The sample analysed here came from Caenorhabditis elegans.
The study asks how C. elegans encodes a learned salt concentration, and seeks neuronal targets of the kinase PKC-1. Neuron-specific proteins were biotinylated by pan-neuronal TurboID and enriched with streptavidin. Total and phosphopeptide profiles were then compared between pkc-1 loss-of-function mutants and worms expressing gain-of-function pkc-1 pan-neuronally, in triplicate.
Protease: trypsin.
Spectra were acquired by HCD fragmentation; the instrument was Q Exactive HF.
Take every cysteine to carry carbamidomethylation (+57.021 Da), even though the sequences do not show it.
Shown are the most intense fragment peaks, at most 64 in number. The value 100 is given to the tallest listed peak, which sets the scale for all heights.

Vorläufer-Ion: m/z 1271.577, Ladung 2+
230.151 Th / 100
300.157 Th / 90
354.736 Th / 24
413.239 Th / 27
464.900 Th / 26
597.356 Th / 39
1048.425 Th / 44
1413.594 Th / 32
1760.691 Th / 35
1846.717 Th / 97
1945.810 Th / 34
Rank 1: EAVLLAVSCDAFAFGQEDTNNDR, 0.90
Modifications: only the fixed ones | Theoretical neutral mass: 2541.1442 Da | Explained intensity: 66% | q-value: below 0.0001 | Observed mass: 2541.139 Da | Residues the ladder does not order: E1-V3, L5-A6, S8-A11, F12-F14, G15-R23
Fragment annotation: 1048.425 y(9), 1413.594 y(12), 1846.717 y(16), 1945.810 y(17), 300.157 b(3), 413.239 b(4), 597.356 b(6)